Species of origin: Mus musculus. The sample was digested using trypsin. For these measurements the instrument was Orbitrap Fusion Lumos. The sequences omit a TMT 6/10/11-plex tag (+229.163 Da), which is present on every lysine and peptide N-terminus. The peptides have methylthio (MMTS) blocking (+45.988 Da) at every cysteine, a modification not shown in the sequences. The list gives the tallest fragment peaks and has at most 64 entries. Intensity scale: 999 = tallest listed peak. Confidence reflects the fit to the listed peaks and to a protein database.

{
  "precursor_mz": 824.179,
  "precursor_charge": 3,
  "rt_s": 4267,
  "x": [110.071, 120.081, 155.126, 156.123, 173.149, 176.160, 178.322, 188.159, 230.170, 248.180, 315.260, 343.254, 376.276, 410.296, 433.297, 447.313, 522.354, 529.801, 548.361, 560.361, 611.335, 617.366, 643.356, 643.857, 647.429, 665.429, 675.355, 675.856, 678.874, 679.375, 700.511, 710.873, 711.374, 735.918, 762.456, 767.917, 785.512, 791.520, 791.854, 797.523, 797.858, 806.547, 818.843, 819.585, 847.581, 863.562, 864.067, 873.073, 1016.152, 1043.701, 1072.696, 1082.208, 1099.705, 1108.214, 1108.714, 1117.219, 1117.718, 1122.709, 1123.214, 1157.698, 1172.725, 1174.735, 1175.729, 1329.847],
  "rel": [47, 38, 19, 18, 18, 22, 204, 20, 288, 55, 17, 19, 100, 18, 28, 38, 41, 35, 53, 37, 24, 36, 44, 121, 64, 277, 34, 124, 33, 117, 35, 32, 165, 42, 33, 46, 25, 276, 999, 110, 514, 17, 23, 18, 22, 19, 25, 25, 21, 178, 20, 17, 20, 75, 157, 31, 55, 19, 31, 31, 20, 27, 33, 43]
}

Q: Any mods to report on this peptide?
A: Yes. On the peptide: phosphorylation on T5.

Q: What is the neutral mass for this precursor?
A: It is 2469.515 Da, since (m/z − 1.00728) × 3 gives that value.

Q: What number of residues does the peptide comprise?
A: Its length is 13 residues.

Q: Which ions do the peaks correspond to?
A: 230.170 intact tag, 665.429 y8++, 791.520 precursor-H3PO4+++, 1043.701 b5-H3PO4, 376.276 y1, 647.429 y4, 548.361 y3, 1329.847 y8, 522.354 b5-H3PO4++, 120.081 imm. F, 447.313 y2, 560.361 y6++, 700.511 b2, 762.456 y5, 864.067 b9-H3PO4++ iso1, 847.581 b3, 863.562 b9-H3PO4++, 343.254 b1, 819.585 a3, 315.260 a1

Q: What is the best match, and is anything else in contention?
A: LKFLT(ph)PLKDVTAK
Probability correct: 0.99

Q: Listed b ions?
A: b1, b2 and b3.

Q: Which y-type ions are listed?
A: y1, y2, y3, y4, y5, y6 and y8.

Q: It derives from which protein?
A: Titin (Ttn, A2ASS6), residues 13718 to 13730.